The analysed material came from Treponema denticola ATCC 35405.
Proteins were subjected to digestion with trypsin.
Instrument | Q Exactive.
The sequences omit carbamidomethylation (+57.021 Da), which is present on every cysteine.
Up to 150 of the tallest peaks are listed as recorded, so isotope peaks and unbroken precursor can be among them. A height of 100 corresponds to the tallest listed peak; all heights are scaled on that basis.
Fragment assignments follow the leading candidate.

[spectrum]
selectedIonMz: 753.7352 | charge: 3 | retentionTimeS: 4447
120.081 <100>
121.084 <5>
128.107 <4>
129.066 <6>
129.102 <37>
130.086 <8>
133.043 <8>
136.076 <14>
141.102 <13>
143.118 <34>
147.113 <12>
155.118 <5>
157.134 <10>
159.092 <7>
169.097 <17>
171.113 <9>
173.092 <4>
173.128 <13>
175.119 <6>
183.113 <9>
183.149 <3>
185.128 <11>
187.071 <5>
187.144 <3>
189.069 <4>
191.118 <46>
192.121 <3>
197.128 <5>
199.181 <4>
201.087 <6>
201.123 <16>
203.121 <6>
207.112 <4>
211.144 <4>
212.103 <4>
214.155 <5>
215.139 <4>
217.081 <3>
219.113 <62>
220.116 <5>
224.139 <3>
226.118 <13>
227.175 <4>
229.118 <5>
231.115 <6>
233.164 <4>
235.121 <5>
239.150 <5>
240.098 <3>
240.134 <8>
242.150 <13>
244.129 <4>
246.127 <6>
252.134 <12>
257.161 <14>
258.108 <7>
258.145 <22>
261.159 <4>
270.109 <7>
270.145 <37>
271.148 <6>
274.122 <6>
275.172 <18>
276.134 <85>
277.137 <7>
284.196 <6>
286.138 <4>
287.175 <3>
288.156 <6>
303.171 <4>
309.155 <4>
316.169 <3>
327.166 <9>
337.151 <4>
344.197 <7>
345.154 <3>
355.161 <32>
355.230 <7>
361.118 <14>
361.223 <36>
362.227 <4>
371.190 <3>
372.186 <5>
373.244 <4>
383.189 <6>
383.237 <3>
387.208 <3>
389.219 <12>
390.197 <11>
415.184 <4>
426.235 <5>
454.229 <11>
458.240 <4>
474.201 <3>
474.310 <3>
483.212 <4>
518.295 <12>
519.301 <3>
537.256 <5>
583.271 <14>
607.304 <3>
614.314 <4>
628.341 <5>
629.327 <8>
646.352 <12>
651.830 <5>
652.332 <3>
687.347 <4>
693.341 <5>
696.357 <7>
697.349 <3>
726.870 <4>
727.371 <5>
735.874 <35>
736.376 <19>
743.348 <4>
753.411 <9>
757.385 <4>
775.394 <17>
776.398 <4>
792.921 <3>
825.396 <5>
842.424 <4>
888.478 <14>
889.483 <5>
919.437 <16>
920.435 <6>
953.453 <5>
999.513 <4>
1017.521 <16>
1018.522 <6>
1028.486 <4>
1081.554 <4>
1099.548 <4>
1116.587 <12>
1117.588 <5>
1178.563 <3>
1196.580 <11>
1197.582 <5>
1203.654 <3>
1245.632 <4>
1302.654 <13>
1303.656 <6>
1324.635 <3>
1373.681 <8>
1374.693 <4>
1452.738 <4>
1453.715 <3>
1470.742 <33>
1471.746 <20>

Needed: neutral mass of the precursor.
2258.184 Da, where the mass equals 3 times (m/z − 1.00728).

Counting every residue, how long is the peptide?
21 residues in total.

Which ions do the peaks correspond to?
- y(1)+ +K, 147.113
- y(2)+ +Q, 275.172
- y(3)+ +D, 390.197
- y(4)+ +K, 518.295
- y(5)+ +Q, 646.352
- y(6)+ +E, 775.394
- y(7)+ +I, 888.478
- y(8)+ +E, 1017.521
- y(9)+ +V, 1116.587
- y(10)+ +E, 1245.632
- y(11)+ +G, 1302.654
- y(11)++, 651.830
- y(12)+ +A, 1373.681
- y(12)++, 687.347
- y(13)+ +P, 1470.742
- y(13)++, 735.874
- b(2)+ +FA, 219.113
- b(3)+ +G, 276.134
- b(4)+ +I, 389.219
- y(1)-H2O+, 129.102
- y(1)-NH3+, 130.086
- y(2)-H2O+, 257.161
- y(2)-NH3+, 258.145
- y(3)-H2O+, 372.186
- y(5)-H2O+, 628.341
- y(5)-NH3+, 629.327
- y(6)-H2O+, 757.385
- y(8)-H2O+, 999.513
- y(10)-H2O++, 614.314
- y(13)-H2O+, 1452.738
- y(13)-NH3+, 1453.715
- y(13)-H2O++, 726.870
- a(2)+, 191.118
- a(4)+, 361.223
- internal AG, 129.066
- internal PA-CO, 141.102
- internal GI-CO, 143.118
- internal PA, 169.097
- internal GI, 171.113
- internal LS-CO, 173.128
- internal LS-H2O, 183.113
- internal LP-CO, 183.149
- internal GE, 187.071
- internal IL-CO, 199.181
- internal LS, 201.123
- internal LP, 211.144
- internal PAG, 226.118
- internal IL, 227.175
- internal EV, 229.118
- internal EQ-H2O, 240.098
- internal AGI, 242.150
- internal KD, 244.129
- internal EQ, 258.108
- internal LSS-H2O, 270.145
- internal GIL, 284.196
- internal GEV, 286.138
- internal LSS, 288.156
- internal PAGE, 355.161
- internal IEQ, 371.190
- internal GEVE, 415.184
- internal PAGEV, 454.229
- internal PAGEVE, 583.271
- immonium F, 120.081
- immonium F iso1, 121.084
- a(2)+ iso1, 192.121
- b(2)+ iso1, 220.116
- internal LSS-H2O iso1, 271.148
- b(3)+ iso1, 277.137
- a(4)+ iso1, 362.227
- y(4)+ iso1, 519.301
- y(11)++ iso1, 652.332
- y(13)-H2O++ iso1, 727.371
- y(13)++ iso1, 736.376
- y(6)+ iso1, 776.398
- y(7)+ iso1, 889.483
- y(8)+ iso1, 1018.522
- y(9)+ iso1, 1117.588
- y(11)+ iso1, 1303.656
- y(12)+ iso1, 1374.693
- y(13)+ iso1, 1471.746

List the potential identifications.
FAGILSSLPAGEVEIEQKDQK
Reliability: firm